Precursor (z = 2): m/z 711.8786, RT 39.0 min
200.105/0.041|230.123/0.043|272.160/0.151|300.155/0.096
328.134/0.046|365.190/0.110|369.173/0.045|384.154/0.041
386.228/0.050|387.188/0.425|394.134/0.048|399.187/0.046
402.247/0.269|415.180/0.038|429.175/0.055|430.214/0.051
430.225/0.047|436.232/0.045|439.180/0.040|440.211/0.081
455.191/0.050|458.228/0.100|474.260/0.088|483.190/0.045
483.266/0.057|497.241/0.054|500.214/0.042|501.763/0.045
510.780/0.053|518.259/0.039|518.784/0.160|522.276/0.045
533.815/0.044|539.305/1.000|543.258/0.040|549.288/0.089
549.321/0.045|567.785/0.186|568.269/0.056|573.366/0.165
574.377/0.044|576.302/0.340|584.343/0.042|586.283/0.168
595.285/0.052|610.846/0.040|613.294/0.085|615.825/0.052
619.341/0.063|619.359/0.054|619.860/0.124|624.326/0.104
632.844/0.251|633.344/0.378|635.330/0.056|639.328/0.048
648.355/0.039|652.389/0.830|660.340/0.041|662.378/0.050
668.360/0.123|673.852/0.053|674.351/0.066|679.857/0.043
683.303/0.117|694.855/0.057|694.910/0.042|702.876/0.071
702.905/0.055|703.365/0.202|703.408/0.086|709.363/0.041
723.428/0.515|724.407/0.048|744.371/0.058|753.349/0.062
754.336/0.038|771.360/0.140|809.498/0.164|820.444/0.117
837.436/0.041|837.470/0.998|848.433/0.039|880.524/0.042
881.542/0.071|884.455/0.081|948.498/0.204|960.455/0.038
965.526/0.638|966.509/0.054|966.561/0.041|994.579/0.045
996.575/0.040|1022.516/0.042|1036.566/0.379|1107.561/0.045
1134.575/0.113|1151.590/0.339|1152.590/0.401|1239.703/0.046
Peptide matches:
1. SALDAQNALHNLR	secure
Modified residues: none; Error: +3.6 ppm
Interpreted peaks: 402.247 y3, 539.305 y4, 652.389 y5, 723.428 y6, 837.470 y7, 965.526 y8, 483.266 y8²⁺, 1036.566 y9, 518.784 y9²⁺, 1151.590 y10, 576.302 y10²⁺, 632.844 y11²⁺, 668.360 y12²⁺, 272.160 b3, 387.188 b4, 458.228 b5, 586.283 b6, 771.360 b8, 884.455 b9, 522.276 y4-NH3, 820.444 y7-NH3, 948.498 y8-NH3, 1134.575 y10-NH3, 567.785 y10-NH3²⁺, 624.326 y11-NH3²⁺, 369.173 b4-H2O, 440.211 b5-H2O, 683.303 b7-NH3, 753.349 b8-H2O, 754.336 b8-NH3, 702.876 parent-H2O²⁺, 703.365 parent-NH3²⁺, 200.105 internal AQ, 300.155 internal ALD, 365.190 internal LHN, 429.175 internal DAQN, 436.232 internal NALH, 633.344 y11²⁺ iso1, 1152.590 y10 iso1

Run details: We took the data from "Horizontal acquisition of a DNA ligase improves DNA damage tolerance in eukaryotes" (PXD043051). This one is from Adineta vaga. Sample conditions: material: whole animal soluble protein extract. Cleaved with trypsin. MS/MS acquired on timsTOF Pro.